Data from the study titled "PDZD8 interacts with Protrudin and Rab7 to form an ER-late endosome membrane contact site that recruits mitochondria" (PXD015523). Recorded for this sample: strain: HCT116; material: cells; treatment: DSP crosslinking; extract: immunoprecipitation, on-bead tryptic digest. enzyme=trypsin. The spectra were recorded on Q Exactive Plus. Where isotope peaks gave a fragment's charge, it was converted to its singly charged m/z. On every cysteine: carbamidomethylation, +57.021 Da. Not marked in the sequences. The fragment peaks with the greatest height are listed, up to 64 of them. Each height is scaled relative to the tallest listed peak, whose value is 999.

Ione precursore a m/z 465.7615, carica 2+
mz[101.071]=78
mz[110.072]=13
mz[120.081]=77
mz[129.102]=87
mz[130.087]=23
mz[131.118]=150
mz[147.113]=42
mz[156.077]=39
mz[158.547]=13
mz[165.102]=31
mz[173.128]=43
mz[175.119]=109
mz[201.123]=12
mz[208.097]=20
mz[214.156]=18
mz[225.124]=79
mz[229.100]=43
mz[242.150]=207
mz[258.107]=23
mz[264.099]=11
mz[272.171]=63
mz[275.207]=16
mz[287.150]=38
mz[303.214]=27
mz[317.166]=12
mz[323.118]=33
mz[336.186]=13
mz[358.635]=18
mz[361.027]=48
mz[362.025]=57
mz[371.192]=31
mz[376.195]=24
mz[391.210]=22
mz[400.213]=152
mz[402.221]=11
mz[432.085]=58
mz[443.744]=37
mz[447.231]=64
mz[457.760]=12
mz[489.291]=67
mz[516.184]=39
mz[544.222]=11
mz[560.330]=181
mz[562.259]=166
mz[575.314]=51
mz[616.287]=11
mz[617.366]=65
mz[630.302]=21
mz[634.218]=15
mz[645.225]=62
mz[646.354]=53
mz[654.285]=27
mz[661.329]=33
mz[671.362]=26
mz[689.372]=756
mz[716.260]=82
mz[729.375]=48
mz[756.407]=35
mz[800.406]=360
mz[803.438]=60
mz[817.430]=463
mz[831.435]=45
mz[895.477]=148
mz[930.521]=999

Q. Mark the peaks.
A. 175.119 y1+ +R, 303.214 y2+ +K, 489.291 y3+ +W, 560.330 y4+ +A, 689.372 y5+ +E, 817.430 y6+ +Q, 242.150 b2+ +IQ, 371.192 b3+ +E, 756.407 b6+ +AWK, 671.362 y5-H2O+, 336.186 y5-H2O++, 800.406 y6-NH3+, 400.213 y6-H2O++, 225.124 b2-NH3+, 214.156 a2+, 930.521 prec+, 258.107 int(QE), 101.071 Q immonium

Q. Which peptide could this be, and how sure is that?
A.
* IQEAWKR - very strong

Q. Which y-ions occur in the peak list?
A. y1, y2, y3, y4, y5 and y6.

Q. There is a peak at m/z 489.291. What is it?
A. m/z 489.291 is due to y3+, that is, the last 3 residues (WKR), charge 1+.

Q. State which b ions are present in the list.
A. b2, b3 and b6.